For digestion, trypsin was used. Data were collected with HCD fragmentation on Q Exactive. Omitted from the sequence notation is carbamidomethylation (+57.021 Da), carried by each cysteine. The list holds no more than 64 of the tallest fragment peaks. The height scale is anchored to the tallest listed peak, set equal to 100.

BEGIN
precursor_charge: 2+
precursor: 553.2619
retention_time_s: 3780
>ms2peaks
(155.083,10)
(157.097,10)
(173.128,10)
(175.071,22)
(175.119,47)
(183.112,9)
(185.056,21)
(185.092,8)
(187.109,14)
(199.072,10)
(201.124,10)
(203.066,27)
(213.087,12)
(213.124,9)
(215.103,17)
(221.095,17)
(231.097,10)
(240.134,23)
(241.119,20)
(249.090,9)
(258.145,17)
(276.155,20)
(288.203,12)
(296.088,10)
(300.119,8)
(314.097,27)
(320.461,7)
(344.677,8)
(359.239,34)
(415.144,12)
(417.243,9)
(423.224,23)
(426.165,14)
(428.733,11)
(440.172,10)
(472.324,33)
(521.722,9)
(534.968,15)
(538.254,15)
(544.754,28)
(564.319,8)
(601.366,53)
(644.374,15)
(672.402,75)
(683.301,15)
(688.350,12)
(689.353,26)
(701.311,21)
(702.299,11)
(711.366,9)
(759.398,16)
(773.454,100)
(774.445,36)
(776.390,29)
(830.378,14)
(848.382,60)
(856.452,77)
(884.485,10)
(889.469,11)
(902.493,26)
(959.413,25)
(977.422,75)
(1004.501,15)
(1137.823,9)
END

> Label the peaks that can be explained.
276.155: y2 +EK | 423.224: y3 +F | 538.254: y4 +D | 701.311: y5 +Y | 848.382: y6 +F | 977.422: y7 +E | 258.145: b2 +KE | 683.301: b5 +FYD | 830.378: b6 +F | 959.413: b7 +E | 240.134: b2-H2O | 241.119: b2-NH3 | 544.754: precursor-NH3²⁺ | 426.165: FYD internal

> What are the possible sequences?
{"KEFYDFEK": "high"}
Another precursor seems to contribute: DSETAEIAIR/2 at m/z 552.78, with 175.119: y1 | 203.066: b2 | 288.203: y2 | 359.239: y3 | 472.324: y4 | 601.366: y5 | 672.402: y6 | 773.454: y7 | 902.493: y8